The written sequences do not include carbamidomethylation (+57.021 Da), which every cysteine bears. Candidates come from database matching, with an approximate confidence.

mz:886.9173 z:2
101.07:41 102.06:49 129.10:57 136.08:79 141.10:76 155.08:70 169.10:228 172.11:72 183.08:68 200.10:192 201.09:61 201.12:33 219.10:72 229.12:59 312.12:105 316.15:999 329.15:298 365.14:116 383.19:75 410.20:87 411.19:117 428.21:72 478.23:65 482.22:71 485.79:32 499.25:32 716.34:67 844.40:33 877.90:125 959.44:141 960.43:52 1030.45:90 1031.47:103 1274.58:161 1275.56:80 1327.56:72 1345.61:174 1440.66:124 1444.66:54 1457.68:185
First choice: QAEVAN[Deamidated]QETKEDLPAE
Confidence in the match: 60%
Next best: QAEVANQ[Deamidated]ETKEDLPAE (prob. 25%)
Source protein: Non-histone chromosomal protein HMG-14 (HMGN1, P05114)
Location: 62-77
Neutral mass: 1771.820 Da
Marked peaks (first sequence):
101.07:41[a1+] 102.06:49[imm(E)] 129.10:57[?] 136.08:79[?] 141.10:76[PA-CO internal] 155.08:70[?] 169.10:228[PA internal] 172.11:72[a2+] 183.08:68[b2-NH3+] 200.10:192[b2+] 201.09:61[y2-H2O+] 201.12:33[EV-CO internal] 219.10:72[y2+] 229.12:59[EV internal] 312.12:105[b3-NH3+] 316.15:999[y3+] 329.15:298[b3+] 365.14:116[?] 383.19:75[?] 410.20:87[b4-H2O+] 411.19:117[b4-NH3+] 428.21:72[b4+] 478.23:65[?] 482.22:71[b5-NH3+] 485.79:32[?] 499.25:32[b5+] 716.34:67[?] 844.40:33[?] 877.90:125[p-H2O++] 959.44:141[?] 960.43:52[?] 1030.45:90[?] 1031.47:103[?] 1274.58:161[y11+] 1275.56:80[?] 1327.56:72[b12-NH3+] 1345.61:174[y12+] 1440.66:124[b13-NH3+] 1444.66:54[y13+] 1457.68:185[b13+]

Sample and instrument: The sample is from Homo sapiens. How were the ions fragmented? By HCD.